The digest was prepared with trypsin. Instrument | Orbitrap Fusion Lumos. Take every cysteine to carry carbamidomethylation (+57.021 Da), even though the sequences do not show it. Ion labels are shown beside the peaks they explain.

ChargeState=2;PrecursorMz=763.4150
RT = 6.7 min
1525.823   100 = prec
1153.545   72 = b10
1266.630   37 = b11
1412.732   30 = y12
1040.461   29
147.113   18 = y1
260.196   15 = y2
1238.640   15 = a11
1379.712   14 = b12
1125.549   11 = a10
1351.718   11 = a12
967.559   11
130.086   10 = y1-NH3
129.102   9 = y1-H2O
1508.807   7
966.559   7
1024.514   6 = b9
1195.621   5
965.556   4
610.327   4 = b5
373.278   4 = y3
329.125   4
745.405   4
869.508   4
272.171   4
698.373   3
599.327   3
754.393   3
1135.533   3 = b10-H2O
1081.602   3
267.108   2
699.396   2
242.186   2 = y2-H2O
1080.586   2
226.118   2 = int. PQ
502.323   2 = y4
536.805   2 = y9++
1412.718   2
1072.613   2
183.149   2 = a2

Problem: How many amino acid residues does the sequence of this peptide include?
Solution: A total of 13 residues.

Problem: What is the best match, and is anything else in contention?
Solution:
1. IPQDRPTSEELLK - 99%